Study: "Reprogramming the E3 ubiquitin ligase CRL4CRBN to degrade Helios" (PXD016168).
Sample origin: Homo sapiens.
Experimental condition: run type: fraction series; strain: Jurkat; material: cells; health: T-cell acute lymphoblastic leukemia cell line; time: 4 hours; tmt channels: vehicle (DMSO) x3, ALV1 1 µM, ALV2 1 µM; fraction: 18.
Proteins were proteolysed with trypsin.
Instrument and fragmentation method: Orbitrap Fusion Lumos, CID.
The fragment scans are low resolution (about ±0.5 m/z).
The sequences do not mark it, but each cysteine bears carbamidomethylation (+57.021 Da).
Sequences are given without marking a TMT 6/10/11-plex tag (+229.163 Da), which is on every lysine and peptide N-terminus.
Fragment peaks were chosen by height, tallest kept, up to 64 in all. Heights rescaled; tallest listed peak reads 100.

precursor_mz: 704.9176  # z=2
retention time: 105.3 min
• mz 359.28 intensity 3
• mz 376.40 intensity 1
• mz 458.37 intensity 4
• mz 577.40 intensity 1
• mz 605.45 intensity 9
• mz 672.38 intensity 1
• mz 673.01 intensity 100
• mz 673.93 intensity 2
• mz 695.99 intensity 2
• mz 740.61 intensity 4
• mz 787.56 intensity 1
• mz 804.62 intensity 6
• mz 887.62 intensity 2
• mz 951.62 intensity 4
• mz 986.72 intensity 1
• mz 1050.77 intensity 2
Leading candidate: EVFPIM(ox)AK
Conf.: 99%
PTMs: oxidation on M6
Molecular formula: C60[13C]8H111N11[15N]2O16S
Theoretical neutral mass: 1407.8202 Da
Backbone bonds with an ion: 4 of 7
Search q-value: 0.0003
Protein: Mannose-1-phosphate guanylyltransferase catalytic subunit beta (GMPPB, Q9Y5P6)
Protein positions: 196-203
Interpreted peaks: y(1) (376.40) | y(5) (804.62) | y(6) (951.62) | b(1) (359.28) | b(2) (458.37) | b(3) (605.45) | prec-H2O²⁺ (695.99)